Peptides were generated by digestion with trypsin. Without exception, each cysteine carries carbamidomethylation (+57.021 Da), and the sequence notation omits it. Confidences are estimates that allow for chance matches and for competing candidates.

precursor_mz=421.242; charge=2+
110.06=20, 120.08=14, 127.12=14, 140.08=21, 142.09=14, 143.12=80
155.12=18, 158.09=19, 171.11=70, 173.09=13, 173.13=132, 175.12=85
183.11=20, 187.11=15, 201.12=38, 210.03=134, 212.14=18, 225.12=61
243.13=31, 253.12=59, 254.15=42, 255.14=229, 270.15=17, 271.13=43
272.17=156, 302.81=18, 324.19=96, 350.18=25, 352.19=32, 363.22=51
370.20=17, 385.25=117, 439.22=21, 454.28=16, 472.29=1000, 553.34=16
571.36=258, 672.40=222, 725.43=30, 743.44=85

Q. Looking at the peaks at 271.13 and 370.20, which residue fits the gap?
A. gap=99.07; residue=valine (V); residue mass=99.07

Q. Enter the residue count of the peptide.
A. It has 7 residues.

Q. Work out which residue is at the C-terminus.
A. R (arginine).

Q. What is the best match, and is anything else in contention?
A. [Acetyl]-LDVVTPR
Confidence: almost certain, 98%

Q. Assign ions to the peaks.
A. 472.29 is y4, 571.36 is y5, 255.14 is y2-NH3, 272.17 is y2, 173.13 is internal VT-CO, 175.12 is y1, 253.12 is b2-H2O, 271.13 is b2, 201.12 is internal VT, 352.19 is b3-H2O, 243.13 is a2, 183.11 is internal VT-H2O, 158.09 is y1-NH3, 370.20 is b3, 553.34 is y5-H2O, 454.28 is y4-H2O

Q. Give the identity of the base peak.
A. m/z 472.29, ion y4, the last 4 residues (VTPR), charge 1+.